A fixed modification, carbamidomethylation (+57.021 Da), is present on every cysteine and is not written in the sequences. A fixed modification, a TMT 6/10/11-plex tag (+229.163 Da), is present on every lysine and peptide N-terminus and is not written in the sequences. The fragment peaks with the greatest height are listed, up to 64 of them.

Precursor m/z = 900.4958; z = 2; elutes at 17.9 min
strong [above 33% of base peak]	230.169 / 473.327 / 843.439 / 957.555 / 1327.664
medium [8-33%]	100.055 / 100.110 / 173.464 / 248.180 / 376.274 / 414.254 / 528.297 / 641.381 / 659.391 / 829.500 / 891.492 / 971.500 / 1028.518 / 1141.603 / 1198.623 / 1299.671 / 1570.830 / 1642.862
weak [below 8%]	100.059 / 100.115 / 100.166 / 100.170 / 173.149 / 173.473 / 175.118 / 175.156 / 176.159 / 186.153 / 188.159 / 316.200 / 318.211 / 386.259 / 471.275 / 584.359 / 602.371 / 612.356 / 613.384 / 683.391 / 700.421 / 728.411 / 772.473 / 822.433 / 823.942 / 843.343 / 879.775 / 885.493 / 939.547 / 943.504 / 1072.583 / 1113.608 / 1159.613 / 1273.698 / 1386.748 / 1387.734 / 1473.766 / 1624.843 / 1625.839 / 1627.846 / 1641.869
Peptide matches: {"PSGGLSDGAGLGEPK": "very high, 99%"}
Modifications: only the fixed ones | Precursor mass error: -3.3 ppm | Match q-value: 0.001 | Protein match: Glucoamylase (CTHT_0002240, G0RZA2) | Location: 161-175 | Organism: Chaetomium thermophilum | Specificity: one end was not made by the enzyme
Peak labels:
- 376.274: y1+
- 473.327: y2+
- 602.371: y3+
- 659.391: y4+
- 772.473: y5+
- 829.500: y6+
- 957.555: y8+
- 1072.583: y9+
- 1159.613: y10+
- 1386.748: y13+
- 1473.766: y14+
- 414.254: b2+
- 471.275: b3+
- 528.297: b4+
- 641.381: b5+
- 728.411: b6+
- 843.439: b7+
- 971.500: b9+
- 1028.518: b10+
- 1141.603: b11+
- 1198.623: b12+
- 1327.664: b13+
- 584.359: y3-H2O+
- 939.547: y8-H2O+
- 386.259: a2+
- 613.384: a5+
- 700.421: a6+
- 943.504: a9+
- 1113.608: a11+
- 1299.671: a13+
- 891.492: precursor-H2O++
- 230.169: intact tag

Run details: The sample was taken from Thermochaetoides thermophila. Sample conditions: strain: CGMCC 3.17990; material: mycelium; medium: CCM medium; time: 3 days growth; temperature: 30, 50 and 55 °C mixed in one TMT set; fraction: 13. The sample was digested using trypsin. Precursors were fragmented using HCD; instrument: Q Exactive Plus.